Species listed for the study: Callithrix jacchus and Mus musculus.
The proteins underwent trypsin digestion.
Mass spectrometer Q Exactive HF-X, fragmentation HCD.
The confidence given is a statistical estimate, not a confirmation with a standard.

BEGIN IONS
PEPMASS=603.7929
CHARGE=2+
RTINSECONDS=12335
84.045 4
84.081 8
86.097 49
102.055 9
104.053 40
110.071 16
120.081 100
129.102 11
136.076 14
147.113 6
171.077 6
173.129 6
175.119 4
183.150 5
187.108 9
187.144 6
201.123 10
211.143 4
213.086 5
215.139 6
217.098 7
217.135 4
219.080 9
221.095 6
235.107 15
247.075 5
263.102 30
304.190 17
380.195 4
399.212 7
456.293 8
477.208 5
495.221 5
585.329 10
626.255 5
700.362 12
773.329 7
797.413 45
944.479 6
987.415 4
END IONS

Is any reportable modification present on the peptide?
No, none to report.

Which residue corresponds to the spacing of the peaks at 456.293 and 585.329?
gap=129.036; residue=glutamate (E); residue mass=129.043

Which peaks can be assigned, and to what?
187.108 y2
456.293 y4
585.329 y5
700.362 y6
797.413 y7
399.212 y7(2+)
944.479 y8
263.102 b2
235.107 a2
213.086 int(PD)
84.045 imm E-H2O
86.097 imm L/I
102.055 imm E
120.081 imm F

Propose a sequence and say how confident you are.
FDFPDELRPA, 0.99

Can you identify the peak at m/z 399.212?
The signal at m/z 399.212 corresponds to y7(2+), namely the last 7 residues (PDELRPA), charge 2+.

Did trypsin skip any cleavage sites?
No site was missed.